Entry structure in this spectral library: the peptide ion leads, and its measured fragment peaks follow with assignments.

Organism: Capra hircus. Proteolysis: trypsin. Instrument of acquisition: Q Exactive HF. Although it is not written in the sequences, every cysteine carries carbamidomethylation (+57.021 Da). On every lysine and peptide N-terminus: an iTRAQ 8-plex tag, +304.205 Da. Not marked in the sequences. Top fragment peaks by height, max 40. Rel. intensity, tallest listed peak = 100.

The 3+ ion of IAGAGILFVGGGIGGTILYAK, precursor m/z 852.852
102.055 13
129.102 13
136.076 12 imm Y
143.104 11
145.101 17
171.090 10
171.114 17 GI internal
171.164 23
171.224 12
201.182 28
203.184 22
219.192 24
221.195 25
227.110 13
227.424 57
283.180 12
305.210 18 whole tag
337.711 16
394.190 11
394.251 28
418.295 43 b1
450.793 29
451.312 61 y1
489.329 24 b2
522.354 40 y2
524.331 16
524.825 15
546.361 17 b3
617.385 19 b4
674.411 79 b5
685.418 38 y3
787.489 91 b6
798.504 29 y4
900.578 100 b7
1047.651 42 b8
1127.679 12
1146.734 12 b9
1324.520 14
1400.751 16
2320.693 14
Chance of being right: 99%

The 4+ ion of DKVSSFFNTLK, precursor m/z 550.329
129.102 6
141.092 6
141.102 10
145.100 10
147.109 22
149.116 6
153.109 13
187.145 8
198.087 7 NT-H2O internal
201.183 52
203.183 23
205.190 16
216.098 7 NT internal
219.193 42
221.194 19
223.201 13
305.209 15 whole tag
420.236 29 b1
426.270 8
426.770 58 b2^2+
450.312 6
451.315 100 y1
462.309 15
476.304 30 b3^2+
510.816 15 b4-H2O^2+
519.820 19 b4^2+
545.326 7
548.332 7
553.835 6
554.331 45 b5-H2O^2+
563.335 36 b5^2+
564.400 20 y2
613.870 7
622.874 39
627.865 21 b6-H2O^2+
636.871 25 b6^2+
665.447 6 y3
696.409 12
710.411 9 b7^2+
767.426 13 b8^2+
Chance of being right: 99%

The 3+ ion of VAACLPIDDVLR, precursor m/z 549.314
129.102 38
133.043 56 imm C(cam)
133.065 41
135.442 24
145.100 28
147.111 24
171.227 26
171.299 25
175.120 51 y1
183.150 60
227.416 57
227.440 27
305.210 28 whole tag
376.732 27
387.269 54 y3
404.277 93 b1
418.294 30
441.204 34
458.267 27
475.316 100 b2
493.785 72
502.299 42 y4
546.354 42 b3
572.820 27
615.373 39
617.330 46 y5
689.341 25
695.408 24
706.380 38 b4
730.404 23 y6
827.468 84 y7
1236.357 29
Chance of being right: 99%

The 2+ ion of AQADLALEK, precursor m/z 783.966
102.055 12 imm E
129.103 14
135.375 11
139.087 24
141.093 20
143.108 19
145.100 41
147.109 48
157.097 11
159.104 13
163.111 30
171.990 18
172.065 14
175.119 14
188.110 14
201.183 92
203.184 61
205.191 37
219.192 37
221.194 27
223.202 13
305.210 15 whole tag
376.244 84 b1
451.315 48 y1
504.306 58 b2
511.323 12
575.342 21 b3
580.356 29 y2
690.368 100 b4
693.436 12 y3
803.456 50 b5
874.483 63 b6
877.553 14 y5
987.576 35 b7
1244.598 13
1262.699 42
Chance of being right: 99%